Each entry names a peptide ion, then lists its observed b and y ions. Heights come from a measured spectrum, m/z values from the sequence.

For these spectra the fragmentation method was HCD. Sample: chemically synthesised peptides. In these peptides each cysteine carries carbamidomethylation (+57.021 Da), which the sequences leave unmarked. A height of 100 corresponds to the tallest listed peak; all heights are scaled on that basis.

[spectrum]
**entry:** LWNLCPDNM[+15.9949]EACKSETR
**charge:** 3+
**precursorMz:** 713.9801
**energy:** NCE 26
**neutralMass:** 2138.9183
m/z       rel_int   Ion
727.306   100       y12^2+
920.885   97        y15^2+
807.321   73        y13^2+
863.863   37        y14^2+
300.171   36        b2
414.214   29        b3
527.298   10        b4
687.328   9         b5
276.167   6         y2
621.266   6         y10^2+
1013.924  5         y16^2+
1453.605  4         y12
678.780   4         y11^2+
492.241   3         y4
851.404   2         y7
980.447   1         y8
1241.525  1         y10
780.367   1         y6
175.119   1         y1
620.336   1         y5
405.209   1         y3
390.687   1         y6^2+
426.206   1         y7^2+

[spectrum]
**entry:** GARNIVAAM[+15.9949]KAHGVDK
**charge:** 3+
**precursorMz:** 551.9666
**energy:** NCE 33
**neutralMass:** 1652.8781
m/z       rel_int   Ion
754.421   100       y7
147.113   86        y1
512.294   80        b5
626.326   76        y6
682.399   72        b7
262.140   69        y2
753.437   63        b8
555.289   61        y5
611.362   59        b6
418.230   43        y4
696.880   31        b14^2+
900.472   25        b9
550.306   21        b11^2+
763.417   18        y14^2+
618.835   18        b12^2+
377.714   18        y7^2+
647.346   18        b13^2+
901.456   18        y8
522.269   15        y10^2+
256.651   15        b5^2+
451.232   14        y8^2+
341.703   13        b7^2+
377.222   13        b8^2+
1043.530  12        y10
571.803   12        y11^2+
972.493   10        y9
361.208   10        y3
278.148   8         y5^2+
129.066   6         b2

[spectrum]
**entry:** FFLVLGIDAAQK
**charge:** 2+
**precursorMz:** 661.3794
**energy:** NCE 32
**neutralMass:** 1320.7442
m/z       rel_int   Ion
295.144   100       b2
815.462   82        y8
702.378   66        y7
408.228   58        b3
408.235   58        y8^2+
914.531   41        y9
147.113   28        y1
1027.615  26        y10
417.246   15        y4
645.357   13        y6
507.297   12        b4
275.171   10        y2
532.273   9         y5
346.208   6         y3

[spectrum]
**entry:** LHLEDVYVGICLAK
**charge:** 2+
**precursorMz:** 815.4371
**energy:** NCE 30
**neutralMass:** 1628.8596
m/z       rel_int   Ion
251.150   100       b2
1379.724  39        y12
364.234   30        b3
1266.640  24        y11
661.370   23        y6
923.502   20        y8
491.265   19        y4
760.439   14        y7
1137.597  12        y10
707.372   12        b6
147.113   11        y1
608.304   10        b5
870.436   10        b7
969.504   8         b8
1026.526  7         b9
1022.570  7         y9
493.277   6         b4
218.150   6         y2
331.234   5         y3
1139.609  4         b10
604.349   2         y5
513.766   2         b9^2+
1299.640  1         b11

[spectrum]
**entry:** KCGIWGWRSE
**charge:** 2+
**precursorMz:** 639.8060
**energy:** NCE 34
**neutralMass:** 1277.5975
m/z       rel_int   Ion
820.374   100       y6
1150.510  96        y9
990.479   89        y8
634.294   70        y5
289.133   32        b2
148.060   14        y1
391.194   13        y3
933.458   13        y7
577.273   11        y4
459.238   10        b4
235.092   10        y2
645.318   6         b5
522.763   6         b8^2+
346.154   6         b3
566.279   3         b9^2+
702.339   3         b6
888.419   3         b7
410.690   1         y6^2+
1131.552  1         b9

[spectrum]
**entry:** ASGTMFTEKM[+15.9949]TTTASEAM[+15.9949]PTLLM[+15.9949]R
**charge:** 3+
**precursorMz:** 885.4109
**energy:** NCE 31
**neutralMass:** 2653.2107
m/z       rel_int   Ion
746.423   100       y6
893.458   17        y7
964.495   17        y8
1180.570  13        y10
373.715   12        y6^2+
317.146   10        b4
175.119   10        y1
435.238   9         y3
1201.523  5         b11
595.254   5         b6
1093.538  5         y9
159.076   4         b2
1251.607  4         y11
649.370   4         y5
548.323   4         y4
322.154   3         y2
448.186   3         b5

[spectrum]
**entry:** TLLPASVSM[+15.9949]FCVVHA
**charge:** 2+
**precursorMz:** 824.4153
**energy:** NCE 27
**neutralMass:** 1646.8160
m/z       rel_int   Ion
660.807   100       y12^2+
1320.608  50        y12
215.139   50        b2
966.417   22        y8
717.349   21        y13^2+
1152.518  15        y10
227.114   14        y2
328.223   9         b3
1065.486  8         y9
1223.555  7         y11
1223.580  7         b11
879.385   5         y7
732.350   5         y6
585.281   3         y5
326.182   3         y3
1433.692  3         y13
425.251   2         y4
483.712   2         y8^2+
612.281   2         y11^2+
583.345   2         b6
496.313   2         b5
682.413   1         b7
576.762   1         y10^2+

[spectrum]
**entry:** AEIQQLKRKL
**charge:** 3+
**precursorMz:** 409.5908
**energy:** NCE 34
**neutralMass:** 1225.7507
m/z       rel_int   Ion
785.536   100       y6
132.102   78        y1
513.843   76        y8^2+
544.393   55        y4
657.477   51        y5
201.087   43        b2
578.364   37        y9^2+
913.594   37        y7
457.301   34        y7^2+
416.298   31        y3

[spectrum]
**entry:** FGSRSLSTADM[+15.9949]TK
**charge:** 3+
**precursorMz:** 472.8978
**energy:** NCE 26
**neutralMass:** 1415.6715
m/z       rel_int   Ion
635.309   100       y12^2+
581.260   39        y5
606.798   24        y11^2+
510.223   24        y4
682.308   23        y6
648.346   21        b6
769.340   15        y7
735.378   13        b7
341.657   7         y6^2+
395.196   6         y3
205.097   6         b2
535.262   5         b5
836.426   4         b8
324.677   4         b6^2+
368.193   3         b7^2+
147.113   3         y1
248.160   3         y2
291.134   3         y5^2+
448.230   2         b4
385.173   2         y7^2+
418.717   1         b8^2+
511.749   1         b10^2+
268.135   1         b5^2+
224.619   1         b4^2+